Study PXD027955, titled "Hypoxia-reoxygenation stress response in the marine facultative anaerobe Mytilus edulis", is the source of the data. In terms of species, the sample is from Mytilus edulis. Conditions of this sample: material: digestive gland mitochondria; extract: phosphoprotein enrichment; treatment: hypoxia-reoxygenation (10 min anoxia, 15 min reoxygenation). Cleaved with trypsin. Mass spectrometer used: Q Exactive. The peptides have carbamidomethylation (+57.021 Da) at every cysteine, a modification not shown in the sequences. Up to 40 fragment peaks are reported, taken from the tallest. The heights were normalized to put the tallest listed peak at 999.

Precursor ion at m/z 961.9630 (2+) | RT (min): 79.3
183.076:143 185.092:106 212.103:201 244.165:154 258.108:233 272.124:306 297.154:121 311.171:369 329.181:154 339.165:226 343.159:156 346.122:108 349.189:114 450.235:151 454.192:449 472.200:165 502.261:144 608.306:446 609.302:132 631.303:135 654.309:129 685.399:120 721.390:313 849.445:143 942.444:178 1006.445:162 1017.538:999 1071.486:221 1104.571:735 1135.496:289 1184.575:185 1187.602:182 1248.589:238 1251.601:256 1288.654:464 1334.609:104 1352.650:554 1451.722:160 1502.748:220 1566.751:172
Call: EAGVDVTM[Oxidation]SPAQLGTTMAK 99%
Modifications: oxidation on M8 | Molecular formula: C79H135N21O30S2 | Calculated mass: 1921.9125 Da | Mass error: -0.6 ppm | Matched intensity: 71% | Bonds covered: 12 of 18 | Source protein: Succinate--CoA ligase [ADP/GDP-forming] subunit alpha, mitochondrial (MEDL_16659, A0A8S3R089) | Residues: 300-318 | Species: Mytilus edulis | Observed mass: 1921.911 Da
Assignments:
183.076 143 b2-18
185.092 106 internal SP
212.103 201 n/a
244.165 154 n/a
258.108 233 b3
272.124 306 internal GVD
297.154 121 internal PAQ
311.171 369 n/a
329.181 154 n/a
339.165 226 b4-18
343.159 156 internal AGVD
346.122 108 n/a
349.189 114 y3
450.235 151 y4
454.192 449 b5-18
472.200 165 b5
502.261 144 n/a
608.306 446 y6
609.302 132 n/a
631.303 135 n/a
654.309 129 b7-18
685.399 120 n/a
721.390 313 y7
849.445 143 y8
942.444 178 n/a
1006.445 162 n/a
1017.538 999 y10
1071.486 221 n/a
1104.571 735 y11
1135.496 289 n/a
1184.575 185 n/a
1187.602 182 y12-64
1248.589 238 n/a
1251.601 256 y12
1288.654 464 y13-64
1334.609 104 n/a
1352.650 554 y13
1451.722 160 y14
1502.748 220 y15-64
1566.751 172 y15
Probably mixed in: TTTDEQLEDM[Oxidation]LESGNPK [z=2] - 244.165 (y2); 502.261 (y5); 631.303 (y6); 1006.445 (y9); 1135.496 (y10)